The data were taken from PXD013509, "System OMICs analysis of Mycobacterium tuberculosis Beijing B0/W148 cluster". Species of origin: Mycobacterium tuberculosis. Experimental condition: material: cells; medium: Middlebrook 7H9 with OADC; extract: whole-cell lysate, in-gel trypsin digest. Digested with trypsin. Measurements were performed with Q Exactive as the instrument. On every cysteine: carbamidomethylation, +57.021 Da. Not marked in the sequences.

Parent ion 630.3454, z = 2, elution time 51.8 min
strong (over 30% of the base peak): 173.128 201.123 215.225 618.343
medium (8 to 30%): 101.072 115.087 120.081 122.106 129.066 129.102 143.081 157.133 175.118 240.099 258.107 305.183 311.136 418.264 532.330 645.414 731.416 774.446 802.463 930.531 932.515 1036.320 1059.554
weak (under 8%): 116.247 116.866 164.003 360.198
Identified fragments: 305.183 y3 +SAK, 418.264 y4 +L, 618.343 y6 +AE, 731.416 y7 +I, 802.463 y8 +A, 930.531 y9 +Q, 1059.554 y10 +E, 201.123 b2 +TV, 129.102 y1-H2O, 173.128 a2, 240.099 internal EQ-H2O, 258.107 internal EQ, 101.072 imm Q
First choice: TVEQAIAELSAK
Confidence in the match: 99%
Error: -0.5 ppm
Share of listed intensity explained: 59%
Bond coverage: 7 of 11
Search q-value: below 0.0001
Protein's organism: Mycobacterium tuberculosis
Neutral mass: 1258.676 Da